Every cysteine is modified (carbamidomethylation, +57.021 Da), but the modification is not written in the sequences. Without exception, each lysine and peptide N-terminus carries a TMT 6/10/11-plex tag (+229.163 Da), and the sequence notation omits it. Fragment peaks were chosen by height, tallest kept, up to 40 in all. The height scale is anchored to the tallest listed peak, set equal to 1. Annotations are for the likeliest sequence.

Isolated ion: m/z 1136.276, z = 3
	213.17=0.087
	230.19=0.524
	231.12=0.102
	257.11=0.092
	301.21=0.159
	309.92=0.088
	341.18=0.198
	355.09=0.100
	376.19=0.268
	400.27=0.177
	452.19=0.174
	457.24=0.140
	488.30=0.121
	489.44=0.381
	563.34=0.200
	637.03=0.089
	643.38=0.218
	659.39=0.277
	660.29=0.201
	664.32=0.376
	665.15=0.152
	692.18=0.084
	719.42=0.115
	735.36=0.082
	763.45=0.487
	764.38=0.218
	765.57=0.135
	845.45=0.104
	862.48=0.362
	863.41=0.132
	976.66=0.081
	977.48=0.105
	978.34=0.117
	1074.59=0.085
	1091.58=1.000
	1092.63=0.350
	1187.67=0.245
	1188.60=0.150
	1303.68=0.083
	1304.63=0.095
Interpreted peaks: 376.19 [y1], 489.44 [y2], 659.39 [y4], 1187.67 [y9], 301.21 [b1], 400.27 [b2], 563.34 [b3], 664.32 [b4], 763.45 [b5], 862.48 [b6], 976.66 [b7], 1091.58 [b8], 1303.68 [b10], 1074.59 [b8-NH3], 665.15 [b4+i], 764.38 [b5+i], 863.41 [b6+i], 1092.63 [b8+i]
Candidate peptides:
1. AVYTVVNDPDQQFVVVTDPTTNDGILK, probability 99%
Mods: only the fixed ones
Calculated monoisotopic mass: 3405.8073 Da
Share of listed intensity explained: 62%
Bonds covered: 13 of 26
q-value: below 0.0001
Organism: Mus musculus
Measured neutral mass: 3405.806 Da
Order not shown by the fragments: P9-D10, Q11-D18, P19-D23, G24-I25

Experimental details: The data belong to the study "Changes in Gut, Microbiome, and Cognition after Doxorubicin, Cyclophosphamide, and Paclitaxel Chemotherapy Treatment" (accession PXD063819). Organism of origin: Mus musculus. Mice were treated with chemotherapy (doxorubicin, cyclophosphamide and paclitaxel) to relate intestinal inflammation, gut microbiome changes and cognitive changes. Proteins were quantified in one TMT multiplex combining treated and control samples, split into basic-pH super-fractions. Protein digestion was performed with trypsin. Acquisition was done on Orbitrap Eclipse. The fragment scans are low resolution (about ±0.5 m/z).